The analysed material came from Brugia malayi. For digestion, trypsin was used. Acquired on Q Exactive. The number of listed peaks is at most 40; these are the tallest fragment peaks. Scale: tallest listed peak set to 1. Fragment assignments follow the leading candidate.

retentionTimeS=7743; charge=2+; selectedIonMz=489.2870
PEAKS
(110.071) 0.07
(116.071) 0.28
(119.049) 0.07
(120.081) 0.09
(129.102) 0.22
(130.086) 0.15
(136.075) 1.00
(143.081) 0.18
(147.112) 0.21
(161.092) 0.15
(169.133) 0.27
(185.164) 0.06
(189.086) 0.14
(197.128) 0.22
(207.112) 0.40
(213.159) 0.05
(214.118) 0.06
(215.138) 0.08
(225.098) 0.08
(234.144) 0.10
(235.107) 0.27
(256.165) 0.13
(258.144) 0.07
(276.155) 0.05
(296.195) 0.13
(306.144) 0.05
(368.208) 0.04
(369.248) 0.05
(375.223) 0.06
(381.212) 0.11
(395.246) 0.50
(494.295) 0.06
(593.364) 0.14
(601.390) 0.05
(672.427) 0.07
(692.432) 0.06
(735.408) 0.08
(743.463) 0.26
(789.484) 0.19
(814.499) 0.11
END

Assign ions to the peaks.
* 147.112 = y1
* 276.155 = y2
* 375.223 = y3
* 601.390 = y5
* 672.427 = y6
* 743.463 = y7
* 814.499 = y8
* 235.107 = b2
* 306.144 = b3
* 129.102 = y1-H2O
* 130.086 = y1-NH3
* 258.144 = y2-H2O
* 207.112 = a2
* 143.081 = internal-AA
* 185.164 = internal-LV-CO
* 213.159 = internal-LV
* 214.118 = internal-AAA
* 256.165 = internal-AAL
* 369.248 = internal-AALL
* 136.075 = Imm-Y

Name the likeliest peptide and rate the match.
{"YAAALLVEK": "almost certain"}

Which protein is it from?
non-specific serine/threonine protein kinase (bma-unc-22, A0A0K0JSP5), residues 6788 to 6796.

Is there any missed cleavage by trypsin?
Count: 0.